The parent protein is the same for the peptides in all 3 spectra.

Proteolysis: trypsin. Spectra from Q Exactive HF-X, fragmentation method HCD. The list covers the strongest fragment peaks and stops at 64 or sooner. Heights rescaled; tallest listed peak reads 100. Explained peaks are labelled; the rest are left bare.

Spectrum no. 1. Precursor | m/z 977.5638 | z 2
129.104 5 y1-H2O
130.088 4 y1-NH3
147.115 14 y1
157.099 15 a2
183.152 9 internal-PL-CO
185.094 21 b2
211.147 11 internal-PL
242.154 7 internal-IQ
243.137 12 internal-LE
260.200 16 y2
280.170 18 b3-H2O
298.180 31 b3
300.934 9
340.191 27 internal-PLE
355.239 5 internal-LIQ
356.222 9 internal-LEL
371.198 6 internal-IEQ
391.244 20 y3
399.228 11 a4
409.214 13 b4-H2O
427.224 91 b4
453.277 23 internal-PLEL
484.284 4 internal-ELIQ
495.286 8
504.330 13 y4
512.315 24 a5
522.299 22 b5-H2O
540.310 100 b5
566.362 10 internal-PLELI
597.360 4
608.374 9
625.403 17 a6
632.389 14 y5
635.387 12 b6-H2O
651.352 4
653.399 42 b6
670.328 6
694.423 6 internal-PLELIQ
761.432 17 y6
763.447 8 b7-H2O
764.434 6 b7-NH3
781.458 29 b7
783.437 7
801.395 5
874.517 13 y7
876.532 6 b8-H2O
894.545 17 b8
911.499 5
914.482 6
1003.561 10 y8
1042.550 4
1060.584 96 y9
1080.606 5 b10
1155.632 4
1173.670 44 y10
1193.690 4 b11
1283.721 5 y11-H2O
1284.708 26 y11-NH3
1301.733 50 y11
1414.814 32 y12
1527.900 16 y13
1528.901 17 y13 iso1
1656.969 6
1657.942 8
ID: SPLELIQLGEIEQLMLK
Conf.: high

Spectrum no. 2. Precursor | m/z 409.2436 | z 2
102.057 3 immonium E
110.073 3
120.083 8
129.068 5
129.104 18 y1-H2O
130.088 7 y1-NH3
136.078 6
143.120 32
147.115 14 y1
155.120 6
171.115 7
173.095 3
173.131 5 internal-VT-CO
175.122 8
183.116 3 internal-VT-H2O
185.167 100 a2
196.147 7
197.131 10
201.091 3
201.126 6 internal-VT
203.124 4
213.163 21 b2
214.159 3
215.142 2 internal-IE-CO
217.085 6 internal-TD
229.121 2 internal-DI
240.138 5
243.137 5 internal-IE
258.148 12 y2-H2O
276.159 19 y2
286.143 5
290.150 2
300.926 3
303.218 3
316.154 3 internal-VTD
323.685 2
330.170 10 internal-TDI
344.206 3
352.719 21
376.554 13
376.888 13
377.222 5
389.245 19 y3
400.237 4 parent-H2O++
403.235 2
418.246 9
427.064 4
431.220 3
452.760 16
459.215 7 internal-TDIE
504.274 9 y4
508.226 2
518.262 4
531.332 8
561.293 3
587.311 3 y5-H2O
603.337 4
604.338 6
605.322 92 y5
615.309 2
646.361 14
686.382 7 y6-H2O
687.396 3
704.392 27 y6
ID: LVTDIEK
Conf.: high

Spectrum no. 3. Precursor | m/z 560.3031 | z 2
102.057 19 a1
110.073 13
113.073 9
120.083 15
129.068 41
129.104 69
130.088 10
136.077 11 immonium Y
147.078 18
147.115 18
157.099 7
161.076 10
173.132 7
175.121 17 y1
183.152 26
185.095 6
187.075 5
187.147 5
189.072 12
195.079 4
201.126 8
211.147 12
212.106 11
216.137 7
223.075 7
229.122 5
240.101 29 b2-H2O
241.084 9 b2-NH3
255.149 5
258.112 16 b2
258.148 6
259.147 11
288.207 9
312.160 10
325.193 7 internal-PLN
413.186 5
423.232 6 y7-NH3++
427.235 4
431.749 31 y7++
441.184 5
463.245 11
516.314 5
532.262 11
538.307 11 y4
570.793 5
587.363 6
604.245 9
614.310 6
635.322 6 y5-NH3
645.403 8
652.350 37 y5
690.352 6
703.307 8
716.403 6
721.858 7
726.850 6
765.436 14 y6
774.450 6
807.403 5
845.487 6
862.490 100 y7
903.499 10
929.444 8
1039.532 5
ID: EQPLNTYVR
Conf.: high

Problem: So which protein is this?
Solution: Glutathione biosynthesis bifunctional protein GshAB (gshAB, A0AAW8R9R6, Carnobacterium divergens).

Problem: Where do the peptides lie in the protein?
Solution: EQPLNTYVR (209-217), LVTDIEK (393-399), SPLELIQLGEIEQLMLK (625-641).

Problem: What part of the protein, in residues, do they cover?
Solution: 33 out of 767 residues (4%).